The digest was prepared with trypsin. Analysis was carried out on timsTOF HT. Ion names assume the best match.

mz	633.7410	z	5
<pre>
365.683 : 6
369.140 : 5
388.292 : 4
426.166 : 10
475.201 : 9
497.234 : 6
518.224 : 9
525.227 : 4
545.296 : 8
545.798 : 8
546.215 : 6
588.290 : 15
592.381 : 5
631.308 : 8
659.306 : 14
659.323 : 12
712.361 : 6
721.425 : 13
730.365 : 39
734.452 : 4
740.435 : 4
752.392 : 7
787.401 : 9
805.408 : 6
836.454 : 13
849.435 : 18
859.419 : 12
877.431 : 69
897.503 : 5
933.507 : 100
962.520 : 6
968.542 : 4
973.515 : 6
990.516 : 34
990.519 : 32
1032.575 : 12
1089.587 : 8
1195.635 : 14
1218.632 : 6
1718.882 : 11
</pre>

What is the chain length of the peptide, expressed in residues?
It contains 29 residues.

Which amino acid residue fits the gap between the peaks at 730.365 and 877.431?
A residue mass of 147.068, that of phenylalanine (F), matches the observed gap of 147.066.

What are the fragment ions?
388.292 = y3 +LKK | 592.381 = y5 +GF | 721.425 = y6 +E | 836.454 = y7 +D | 933.507 = y8 +P | 1032.575 = y9 +V | 1195.635 = y10 +Y | 475.201 = b4 | 588.290 = b5 +I | 659.323 = b6 +A | 730.365 = b7 +A | 365.683 = b7++ | 877.431 = b8 +F | 990.516 = b9 +L | 1089.587 = b10 +V | 545.296 = b10++ | 1218.632 = b11 +E | 1718.882 = y16-H2O | 712.361 = b7-H2O | 859.419 = b8-H2O | 849.435 = a8 | 962.520 = a9 | 659.306 = internal-PDEGFL | 545.798 = b10++ 13C

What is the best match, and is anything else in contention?
* EAHHIAAFLVEPIQGEAGVYVPDEGFLKK | 99%

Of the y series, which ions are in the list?
y3, y5, y6, y7, y8, y9 and y10.